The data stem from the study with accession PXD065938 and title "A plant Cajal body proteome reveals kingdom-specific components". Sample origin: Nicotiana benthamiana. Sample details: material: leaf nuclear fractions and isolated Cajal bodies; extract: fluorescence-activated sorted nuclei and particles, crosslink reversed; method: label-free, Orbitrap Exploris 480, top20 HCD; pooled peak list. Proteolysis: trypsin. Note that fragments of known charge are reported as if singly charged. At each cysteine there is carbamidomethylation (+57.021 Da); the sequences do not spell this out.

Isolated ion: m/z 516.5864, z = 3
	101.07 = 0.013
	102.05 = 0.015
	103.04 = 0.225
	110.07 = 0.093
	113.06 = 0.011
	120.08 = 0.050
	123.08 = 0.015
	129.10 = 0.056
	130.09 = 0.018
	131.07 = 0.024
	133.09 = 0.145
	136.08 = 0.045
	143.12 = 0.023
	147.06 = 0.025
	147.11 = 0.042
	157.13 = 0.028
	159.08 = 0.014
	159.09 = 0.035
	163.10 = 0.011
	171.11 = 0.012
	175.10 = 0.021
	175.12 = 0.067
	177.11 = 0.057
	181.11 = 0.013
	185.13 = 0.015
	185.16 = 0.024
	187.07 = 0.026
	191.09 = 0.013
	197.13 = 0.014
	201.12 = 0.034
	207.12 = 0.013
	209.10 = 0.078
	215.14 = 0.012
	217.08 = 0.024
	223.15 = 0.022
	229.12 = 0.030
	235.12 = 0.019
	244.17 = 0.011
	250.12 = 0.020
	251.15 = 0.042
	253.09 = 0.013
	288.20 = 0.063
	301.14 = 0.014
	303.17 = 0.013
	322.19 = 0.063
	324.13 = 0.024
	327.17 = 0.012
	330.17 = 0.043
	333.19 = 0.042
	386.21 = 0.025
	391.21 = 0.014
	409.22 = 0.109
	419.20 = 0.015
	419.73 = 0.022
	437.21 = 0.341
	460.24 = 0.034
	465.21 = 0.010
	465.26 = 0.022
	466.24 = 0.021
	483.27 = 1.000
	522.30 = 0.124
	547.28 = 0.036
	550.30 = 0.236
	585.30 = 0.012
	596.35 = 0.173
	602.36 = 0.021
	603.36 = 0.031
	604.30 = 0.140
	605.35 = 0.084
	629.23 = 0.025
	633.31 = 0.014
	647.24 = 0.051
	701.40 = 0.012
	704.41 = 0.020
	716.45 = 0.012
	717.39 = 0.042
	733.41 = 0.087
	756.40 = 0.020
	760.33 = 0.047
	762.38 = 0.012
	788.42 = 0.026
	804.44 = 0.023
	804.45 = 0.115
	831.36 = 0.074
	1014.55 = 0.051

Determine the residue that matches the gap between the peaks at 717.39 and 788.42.
The residue mass of alanine (A) is 71.04, which matches the gap of 71.03.

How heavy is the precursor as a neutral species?
M = (m/z − 1.00728) × 3 = 1546.737 Da.

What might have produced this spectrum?
DHSGSYLALGGSDIR (confident, 99%)

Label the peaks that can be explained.
110.07 [imm. H], 136.08 [imm. Y], 175.12 [y1], 253.09 [b2], 288.20 [y2], 547.28 [y5], 604.30 [y6], 629.23 [b6-H2O], 647.24 [b6], 717.39 [y7], 760.33 [b7], 788.42 [y8], 831.36 [b8]

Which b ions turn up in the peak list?
b2, b6, b7 and b8.

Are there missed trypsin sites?
No site was missed.